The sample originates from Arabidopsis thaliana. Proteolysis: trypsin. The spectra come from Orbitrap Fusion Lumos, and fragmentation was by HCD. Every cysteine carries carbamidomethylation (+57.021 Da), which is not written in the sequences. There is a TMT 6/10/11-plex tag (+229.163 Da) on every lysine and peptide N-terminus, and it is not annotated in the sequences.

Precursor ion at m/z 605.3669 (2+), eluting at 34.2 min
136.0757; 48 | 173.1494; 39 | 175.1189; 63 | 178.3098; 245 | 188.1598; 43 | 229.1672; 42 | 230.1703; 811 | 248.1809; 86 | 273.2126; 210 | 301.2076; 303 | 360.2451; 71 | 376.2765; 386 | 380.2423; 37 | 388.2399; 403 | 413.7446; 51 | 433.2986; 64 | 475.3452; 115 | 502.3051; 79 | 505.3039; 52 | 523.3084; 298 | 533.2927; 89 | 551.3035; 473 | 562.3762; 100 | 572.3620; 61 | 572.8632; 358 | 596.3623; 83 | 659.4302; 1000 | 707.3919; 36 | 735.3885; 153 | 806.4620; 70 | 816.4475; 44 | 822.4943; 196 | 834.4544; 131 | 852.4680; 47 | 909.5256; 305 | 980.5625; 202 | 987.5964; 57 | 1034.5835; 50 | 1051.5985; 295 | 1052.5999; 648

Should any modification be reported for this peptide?
No reportable modification.

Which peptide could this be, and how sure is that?
ASYPSVK
Certainty: 0.99

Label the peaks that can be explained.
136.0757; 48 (imm Y) | 173.1494; 39 (unknown) | 175.1189; 63 (unknown) | 178.3098; 245 (unknown) | 188.1598; 43 (unknown) | 229.1672; 42 (unknown) | 230.1703; 811 (intact tag) | 248.1809; 86 (unknown) | 273.2126; 210 (a1) | 301.2076; 303 (b1) | 360.2451; 71 (a2) | 376.2765; 386 (y1) | 380.2423; 37 (unknown) | 388.2399; 403 (b2) | 413.7446; 51 (unknown) | 433.2986; 64 (unknown) | 475.3452; 115 (y2) | 502.3051; 79 (unknown) | 505.3039; 52 (unknown) | 523.3084; 298 (a3) | 533.2927; 89 (b3-H2O) | 551.3035; 473 (b3) | 562.3762; 100 (y3) | 572.3620; 61 (unknown) | 572.8632; 358 (unknown) | 596.3623; 83 (parent-H2O(2+)) | 659.4302; 1000 (y4) | 707.3919; 36 (a5) | 735.3885; 153 (b5) | 806.4620; 70 (a6) | 816.4475; 44 (b6-H2O) | 822.4943; 196 (y5) | 834.4544; 131 (b6) | 852.4680; 47 (unknown) | 909.5256; 305 (y6) | 980.5625; 202 (unknown) | 987.5964; 57 (unknown) | 1034.5835; 50 (unknown) | 1051.5985; 295 (unknown) | 1052.5999; 648 (unknown)

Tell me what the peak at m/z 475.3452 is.
Peak at m/z 475.3452, assigned y2: the last 2 residues (VK), charge 1+.